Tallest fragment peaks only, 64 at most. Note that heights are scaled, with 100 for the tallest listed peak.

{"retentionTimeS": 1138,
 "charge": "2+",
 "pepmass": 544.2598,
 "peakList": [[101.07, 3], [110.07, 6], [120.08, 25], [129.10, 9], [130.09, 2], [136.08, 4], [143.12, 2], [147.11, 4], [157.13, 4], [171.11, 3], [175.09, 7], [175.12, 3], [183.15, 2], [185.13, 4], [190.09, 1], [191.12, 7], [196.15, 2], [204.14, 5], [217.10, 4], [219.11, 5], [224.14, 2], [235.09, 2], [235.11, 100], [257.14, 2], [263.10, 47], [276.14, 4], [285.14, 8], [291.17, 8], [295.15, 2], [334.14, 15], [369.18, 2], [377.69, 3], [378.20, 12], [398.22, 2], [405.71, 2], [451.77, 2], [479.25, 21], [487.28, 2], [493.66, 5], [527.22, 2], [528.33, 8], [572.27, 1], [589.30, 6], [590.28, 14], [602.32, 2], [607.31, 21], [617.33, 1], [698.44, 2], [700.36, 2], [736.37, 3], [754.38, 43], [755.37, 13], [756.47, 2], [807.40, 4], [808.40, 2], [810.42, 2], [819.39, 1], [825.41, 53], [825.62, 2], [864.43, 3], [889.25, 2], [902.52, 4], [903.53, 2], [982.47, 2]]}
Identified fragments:
235.11 a2
825.41 y8
263.10 b2
754.38 y7
120.08 imm F
479.25 y5
607.31 y6
334.14 b3
590.28 y6-NH3
378.20 y4
129.10 y1-H2O
291.17 y3
191.12 int(FA-CO)
589.30 y6-H2O
219.11 int(FA)
204.14 y2
807.40 y8-H2O
147.11 y1
276.14 int(FQ)
736.37 y7-H2O
377.69 y7++
101.07 imm Q
808.40 y8-NH3
130.09 y1-NH3
295.15 y6-H2O++
369.18 y7-NH3++
Match: DFAFQTSSGK
Match confidence: almost certain
Mods: none
Chemical formula: C48H70N12O17
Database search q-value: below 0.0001
Organism: Acididesulfobacillus acetoxydans
Stretches of unproven order: D1-F2

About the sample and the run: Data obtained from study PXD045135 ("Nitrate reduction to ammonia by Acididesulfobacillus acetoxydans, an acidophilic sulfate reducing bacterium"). The sample derives from Acididesulfobacillus acetoxydans. Enzymatic digestion was performed using trypsin. Fragmentation was carried out by HCD, with Orbitrap Exploris 480 as the instrument.